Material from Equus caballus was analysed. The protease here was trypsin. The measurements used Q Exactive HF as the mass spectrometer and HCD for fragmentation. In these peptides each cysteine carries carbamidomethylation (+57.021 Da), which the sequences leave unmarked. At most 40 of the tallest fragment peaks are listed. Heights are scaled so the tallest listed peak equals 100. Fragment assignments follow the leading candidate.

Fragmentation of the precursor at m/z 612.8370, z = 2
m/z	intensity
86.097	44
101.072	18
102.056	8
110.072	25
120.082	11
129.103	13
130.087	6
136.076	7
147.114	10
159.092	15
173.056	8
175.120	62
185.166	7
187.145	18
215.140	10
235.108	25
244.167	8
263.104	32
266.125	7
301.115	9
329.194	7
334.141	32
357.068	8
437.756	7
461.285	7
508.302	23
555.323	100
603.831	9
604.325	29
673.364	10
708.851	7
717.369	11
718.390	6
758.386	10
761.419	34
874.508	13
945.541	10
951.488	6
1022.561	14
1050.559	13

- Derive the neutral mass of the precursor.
  Mass (neutral) 1223.659 Da, computed as (m/z − 1.00728) × 2.

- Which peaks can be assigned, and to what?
  y10++ 555.323
y1 175.120
imm. L/I 86.097
y7-NH3 761.419
b2 263.104
b3 334.141
precursor-NH3++ 604.325
imm. H 110.072
a2 235.108
y4 508.302
a10 1022.561
y8-NH3 874.508
b10 1050.559
imm. F 120.082
b7 717.369
y9-NH3 945.541
precursor-H2O++ 603.831
y8-NH3++ 437.756
b9 951.488

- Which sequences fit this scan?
  * DFALGGRPHVR - almost certain

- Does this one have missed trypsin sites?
  No site was missed.

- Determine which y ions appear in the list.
  y1, y4 and y10.

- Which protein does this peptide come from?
  CD109 antigen (CD109, A0A3Q2H3X2), residues 752 to 762.